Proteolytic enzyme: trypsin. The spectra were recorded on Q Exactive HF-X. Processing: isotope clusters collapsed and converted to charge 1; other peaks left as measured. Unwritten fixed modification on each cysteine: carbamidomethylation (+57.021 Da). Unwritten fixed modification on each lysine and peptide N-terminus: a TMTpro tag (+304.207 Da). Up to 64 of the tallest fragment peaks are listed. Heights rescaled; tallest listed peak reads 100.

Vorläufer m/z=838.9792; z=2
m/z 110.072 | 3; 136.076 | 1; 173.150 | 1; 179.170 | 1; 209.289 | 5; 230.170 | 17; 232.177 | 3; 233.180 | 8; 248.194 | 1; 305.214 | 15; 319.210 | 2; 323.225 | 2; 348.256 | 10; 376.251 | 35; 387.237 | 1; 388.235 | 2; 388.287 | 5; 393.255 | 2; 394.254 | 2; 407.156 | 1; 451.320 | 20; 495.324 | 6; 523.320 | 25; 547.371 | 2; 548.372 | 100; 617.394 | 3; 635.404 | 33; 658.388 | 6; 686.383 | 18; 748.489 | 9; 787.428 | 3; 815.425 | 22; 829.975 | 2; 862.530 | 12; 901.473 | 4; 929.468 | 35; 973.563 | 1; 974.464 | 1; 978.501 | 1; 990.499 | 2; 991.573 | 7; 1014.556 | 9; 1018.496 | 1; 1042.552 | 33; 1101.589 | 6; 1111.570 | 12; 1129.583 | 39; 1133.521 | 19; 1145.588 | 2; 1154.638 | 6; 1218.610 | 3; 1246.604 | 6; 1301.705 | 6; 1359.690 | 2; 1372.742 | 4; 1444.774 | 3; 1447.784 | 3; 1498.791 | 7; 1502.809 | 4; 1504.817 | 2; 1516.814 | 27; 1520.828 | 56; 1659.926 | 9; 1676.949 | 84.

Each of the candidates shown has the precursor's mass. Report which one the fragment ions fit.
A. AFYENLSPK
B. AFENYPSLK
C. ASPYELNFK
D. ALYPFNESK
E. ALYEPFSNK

A
Counting the matched b and y ions gives 15 for A, 7 for B, 3 for C, 3 for D and 3 for E.

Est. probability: 99%
Peak identities: 136.076 (Y immonium) | 305.214 (whole tag) | 348.256 (a1) | 376.251 (b1) | 407.156 (internal YEN) | 451.320 (y1) | 495.324 (a2) | 523.320 (b2) | 548.372 (y2) | 617.394 (y3-H2O) | 635.404 (y3) | 658.388 (a3) | 686.383 (b3) | 748.489 (y4) | 787.428 (a4) | 815.425 (b4) | 829.975 (precursor-H2O(2+)) | 862.530 (y5) | 901.473 (a5) | 929.468 (b5) | 973.563 (y6-H2O) | 991.573 (y6) | 1014.556 (a6) | 1042.552 (b6) | 1101.589 (a7) | 1111.570 (b7-H2O) | 1129.583 (b7) | 1154.638 (y7) | 1301.705 (y8) | 1676.949 (precursor)